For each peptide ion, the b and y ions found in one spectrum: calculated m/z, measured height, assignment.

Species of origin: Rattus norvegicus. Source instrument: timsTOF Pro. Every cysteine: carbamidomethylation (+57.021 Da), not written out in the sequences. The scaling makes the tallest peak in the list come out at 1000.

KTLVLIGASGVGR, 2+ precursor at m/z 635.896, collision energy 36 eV
MZ: 343.23 | intensity: 712 | label: b3+ / MZ: 442.30 | intensity: 829 | label: b4+ / MZ: 475.26 | intensity: 721 | label: y5+
MZ: 546.30 | intensity: 504 | label: y6+ / MZ: 555.39 | intensity: 360 | label: b5+ / MZ: 603.32 | intensity: 991 | label: y7+
MZ: 668.47 | intensity: 658 | label: b6+ / MZ: 716.40 | intensity: 1000 | label: y8+ / MZ: 725.49 | intensity: 559 | label: b7+
MZ: 796.53 | intensity: 640 | label: b8+ / MZ: 829.49 | intensity: 946 | label: y9+ / MZ: 928.56 | intensity: 351 | label: y10+
MZ: 1039.65 | intensity: 496 | label: b11+ / MZ: 1041.64 | intensity: 243 | label: y11+ / MZ: 1142.69 | intensity: 712 | label: y12+

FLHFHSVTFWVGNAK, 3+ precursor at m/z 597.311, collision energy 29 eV
MZ: 218.15 | intensity: 424 | label: y2+ / MZ: 261.16 | intensity: 337 | label: b2+ / MZ: 332.19 | intensity: 203 | label: y3+
MZ: 341.68 | intensity: 570 | label: b5++ / MZ: 385.19 | intensity: 576 | label: b6++ / MZ: 389.21 | intensity: 709 | label: y4+
MZ: 398.22 | intensity: 314 | label: b3+ / MZ: 411.22 | intensity: 593 | label: y7++ / MZ: 434.73 | intensity: 616 | label: b7++
MZ: 461.74 | intensity: 227 | label: y8++ / MZ: 485.25 | intensity: 593 | label: b8++ / MZ: 488.28 | intensity: 1000 | label: y5+
MZ: 558.78 | intensity: 471 | label: b9++ / MZ: 623.32 | intensity: 634 | label: y11++ / MZ: 651.82 | intensity: 622 | label: b10++
MZ: 674.36 | intensity: 988 | label: y6+ / MZ: 682.35 | intensity: 378 | label: b5+ / MZ: 696.86 | intensity: 308 | label: y12++
MZ: 701.36 | intensity: 116 | label: b11++ / MZ: 765.39 | intensity: 866 | label: y13++ / MZ: 769.38 | intensity: 355 | label: b6+
MZ: 821.43 | intensity: 483 | label: y7+ / MZ: 821.93 | intensity: 395 | label: y14++ / MZ: 822.41 | intensity: 413 | label: b14++
MZ: 868.45 | intensity: 378 | label: b7+ / MZ: 922.48 | intensity: 407 | label: y8+ / MZ: 969.49 | intensity: 267 | label: b8+
MZ: 1021.55 | intensity: 436 | label: y9+ / MZ: 1108.58 | intensity: 250 | label: y10+ / MZ: 1245.64 | intensity: 302 | label: y11+

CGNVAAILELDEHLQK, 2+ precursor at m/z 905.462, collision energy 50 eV
MZ: 332.10 | intensity: 910 | label: b3+ / MZ: 388.26 | intensity: 450 | label: y3+ / MZ: 431.17 | intensity: 690 | label: b4+
MZ: 502.21 | intensity: 400 | label: b5+ / MZ: 525.31 | intensity: 620 | label: y4+ / MZ: 573.24 | intensity: 1000 | label: b6+
MZ: 654.36 | intensity: 420 | label: y5+ / MZ: 686.33 | intensity: 810 | label: b7+ / MZ: 769.38 | intensity: 720 | label: y6+
MZ: 799.41 | intensity: 660 | label: b8+ / MZ: 882.47 | intensity: 200 | label: y7+ / MZ: 1011.51 | intensity: 370 | label: y8+
MZ: 1124.59 | intensity: 620 | label: y9+ / MZ: 1237.68 | intensity: 100 | label: y10+ / MZ: 1308.72 | intensity: 570 | label: y11+
MZ: 1478.82 | intensity: 140 | label: y13+

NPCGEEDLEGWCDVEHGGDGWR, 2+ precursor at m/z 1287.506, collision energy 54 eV
MZ: 418.22 | intensity: 461 | label: y3+ / MZ: 647.29 | intensity: 539 | label: y6+ / MZ: 784.35 | intensity: 872 | label: y7+
MZ: 802.27 | intensity: 744 | label: b7+ / MZ: 913.39 | intensity: 308 | label: y8+ / MZ: 1044.39 | intensity: 705 | label: b9+
MZ: 1287.49 | intensity: 1000 | label: b11+ / MZ: 1287.52 | intensity: 808 | label: y11+

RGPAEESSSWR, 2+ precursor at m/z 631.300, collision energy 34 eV
MZ: 382.22 | intensity: 1000 | label: b4+ / MZ: 448.23 | intensity: 484 | label: y3+ / MZ: 622.29 | intensity: 505 | label: y5+
MZ: 640.30 | intensity: 232 | label: b6+ / MZ: 727.34 | intensity: 105 | label: b7+ / MZ: 751.34 | intensity: 95 | label: y6+
MZ: 814.37 | intensity: 421 | label: b8+ / MZ: 880.38 | intensity: 484 | label: y7+ / MZ: 901.40 | intensity: 505 | label: b9+
MZ: 951.42 | intensity: 769 | label: y8+ / MZ: 1048.47 | intensity: 421 | label: y9+ / MZ: 1087.48 | intensity: 421 | label: b10+
MZ: 1105.49 | intensity: 484 | label: y10+

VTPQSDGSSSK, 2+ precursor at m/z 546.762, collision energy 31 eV
MZ: 465.23 | intensity: 487 | label: y5+ / MZ: 580.26 | intensity: 615 | label: y6+ / MZ: 667.29 | intensity: 423 | label: y7+
MZ: 795.35 | intensity: 1000 | label: y8+ / MZ: 892.40 | intensity: 667 | label: y9+

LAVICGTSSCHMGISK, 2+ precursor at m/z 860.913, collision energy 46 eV
MZ: 284.20 | intensity: 630 | label: b3+ / MZ: 397.28 | intensity: 1000 | label: b4+ / MZ: 535.29 | intensity: 276 | label: y5+
MZ: 672.35 | intensity: 527 | label: y6+ / MZ: 715.38 | intensity: 354 | label: b7+ / MZ: 832.38 | intensity: 536 | label: y7+
MZ: 919.41 | intensity: 346 | label: y8+ / MZ: 1006.44 | intensity: 512 | label: y9+ / MZ: 1107.49 | intensity: 315 | label: y10+
MZ: 1164.51 | intensity: 213 | label: y11+ / MZ: 1186.53 | intensity: 102 | label: b11+ / MZ: 1324.54 | intensity: 252 | label: y12+
MZ: 1437.63 | intensity: 173 | label: y13+

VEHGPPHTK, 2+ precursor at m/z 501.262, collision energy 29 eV
MZ: 248.16 | intensity: 1000 | label: y2+ / MZ: 385.22 | intensity: 452 | label: y3+ / MZ: 423.20 | intensity: 702 | label: b4+
MZ: 579.32 | intensity: 789 | label: y5+ / MZ: 617.30 | intensity: 240 | label: b6+ / MZ: 636.35 | intensity: 914 | label: y6+
MZ: 754.36 | intensity: 519 | label: b7+ / MZ: 773.41 | intensity: 327 | label: y7+ / MZ: 902.45 | intensity: 471 | label: y8+

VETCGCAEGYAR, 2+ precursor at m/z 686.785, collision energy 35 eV
MZ: 229.12 | intensity: 460 | label: b2+ / MZ: 330.17 | intensity: 699 | label: b3+ / MZ: 409.22 | intensity: 549 | label: y3+
MZ: 466.24 | intensity: 894 | label: y4+ / MZ: 490.20 | intensity: 398 | label: b4+ / MZ: 547.22 | intensity: 743 | label: b5+
MZ: 595.28 | intensity: 451 | label: y5+ / MZ: 666.32 | intensity: 734 | label: y6+ / MZ: 707.25 | intensity: 496 | label: b6+
MZ: 778.29 | intensity: 496 | label: b7+ / MZ: 826.35 | intensity: 646 | label: y7+ / MZ: 883.37 | intensity: 1000 | label: y8+
MZ: 1043.40 | intensity: 540 | label: y9+ / MZ: 1127.41 | intensity: 168 | label: b10+ / MZ: 1144.45 | intensity: 186 | label: y10+
MZ: 1273.49 | intensity: 239 | label: y11+